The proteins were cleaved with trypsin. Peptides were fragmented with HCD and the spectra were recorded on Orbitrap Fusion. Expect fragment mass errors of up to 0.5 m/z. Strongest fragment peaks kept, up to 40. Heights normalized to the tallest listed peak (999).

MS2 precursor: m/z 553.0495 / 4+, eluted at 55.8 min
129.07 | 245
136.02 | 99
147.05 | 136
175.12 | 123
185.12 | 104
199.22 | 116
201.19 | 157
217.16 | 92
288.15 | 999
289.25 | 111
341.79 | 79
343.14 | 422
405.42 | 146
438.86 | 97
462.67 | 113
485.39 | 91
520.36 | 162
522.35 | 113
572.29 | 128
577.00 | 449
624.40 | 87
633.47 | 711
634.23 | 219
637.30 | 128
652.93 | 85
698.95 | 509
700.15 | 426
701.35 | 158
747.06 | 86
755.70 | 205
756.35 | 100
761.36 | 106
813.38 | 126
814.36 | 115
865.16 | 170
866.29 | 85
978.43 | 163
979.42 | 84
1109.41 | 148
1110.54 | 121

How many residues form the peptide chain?
Length: 19 residues.

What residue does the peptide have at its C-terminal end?
R, arginine.

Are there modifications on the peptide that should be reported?
The answer is no.

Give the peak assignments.
175.12  y1 +R
288.15  y2 +I
405.42  y6²⁺
462.67  y7²⁺ +D
577.00  y9²⁺ +ID
633.47  y10²⁺ +L
698.95  y11²⁺ +M
755.70  y12²⁺ +L
572.29  b6
813.38  b8 +QL
624.40  y10-H2O²⁺
341.79  b7-H2O²⁺
520.36  y8²⁺ or b10-H2O²⁺

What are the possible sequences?
1) KLDAGSQLMLIDDLHRDIR - very high

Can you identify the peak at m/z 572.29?
m/z 572.29: b6, the first 6 residues (KLDAGS), charge 1+.

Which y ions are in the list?
y1, y2, y6, y7, y9, y10, y11 and y12.

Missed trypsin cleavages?
2 (after K1 and R16).